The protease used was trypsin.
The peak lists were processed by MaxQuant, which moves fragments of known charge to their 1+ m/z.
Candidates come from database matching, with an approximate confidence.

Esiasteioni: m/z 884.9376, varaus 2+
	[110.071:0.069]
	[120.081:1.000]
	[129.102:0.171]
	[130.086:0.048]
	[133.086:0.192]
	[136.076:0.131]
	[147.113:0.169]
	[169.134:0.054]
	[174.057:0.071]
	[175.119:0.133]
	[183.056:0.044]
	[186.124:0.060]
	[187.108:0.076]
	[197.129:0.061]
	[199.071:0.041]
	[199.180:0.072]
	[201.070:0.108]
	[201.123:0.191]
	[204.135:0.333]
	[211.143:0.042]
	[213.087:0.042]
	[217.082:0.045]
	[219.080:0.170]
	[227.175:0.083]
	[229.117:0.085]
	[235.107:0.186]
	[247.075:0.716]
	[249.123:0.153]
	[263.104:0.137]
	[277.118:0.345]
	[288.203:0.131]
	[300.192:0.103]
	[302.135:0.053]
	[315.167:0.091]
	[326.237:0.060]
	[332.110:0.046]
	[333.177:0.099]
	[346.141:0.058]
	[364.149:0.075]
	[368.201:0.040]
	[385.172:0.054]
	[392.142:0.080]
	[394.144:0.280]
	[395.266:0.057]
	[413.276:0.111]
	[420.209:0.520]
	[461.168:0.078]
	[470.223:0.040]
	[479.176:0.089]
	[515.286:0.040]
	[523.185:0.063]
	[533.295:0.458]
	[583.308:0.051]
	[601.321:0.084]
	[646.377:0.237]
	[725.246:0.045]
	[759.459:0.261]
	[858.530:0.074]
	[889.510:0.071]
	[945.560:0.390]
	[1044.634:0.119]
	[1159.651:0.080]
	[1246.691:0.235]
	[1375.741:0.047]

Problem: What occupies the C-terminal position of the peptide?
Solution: Residue: lysine (K).

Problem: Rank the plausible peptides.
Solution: MDFESDVSVLILSEGK (almost certain, 99%)

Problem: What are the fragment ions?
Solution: [(147.113, "y1"), (204.135, "y2"), (333.177, "y3"), (420.209, "y4"), (533.295, "y5"), (646.377, "y6"), (759.459, "y7"), (858.530, "y8"), (945.560, "y9"), (1044.634, "y10"), (1159.651, "y11"), (1246.691, "y12"), (1375.741, "y13"), (247.075, "b2"), (394.144, "b3"), (523.185, "b4"), (725.246, "b6"), (129.102, "y1-H2O"), (130.086, "y1-NH3"), (186.124, "y2-H2O"), (187.108, "y2-NH3"), (315.167, "y3-H2O"), (515.286, "y5-H2O"), (219.080, "a2"), (199.071, "ES-H2O internal"), (199.180, "LI-CO internal"), (201.123, "LS internal"), (217.082, "ES internal"), (227.175, "LI internal"), (235.107, "DF-CO internal"), (249.123, "FE-CO internal"), (263.104, "DF internal"), (277.118, "FE internal"), (300.192, "SVL internal"), (302.135, "SDV internal"), (332.110, "ESD internal"), (346.141, "FES-H2O internal"), (364.149, "FES internal"), (392.142, "DFE internal"), (413.276, "SVLI internal"), (479.176, "DFES internal"), (120.081, "imm F")]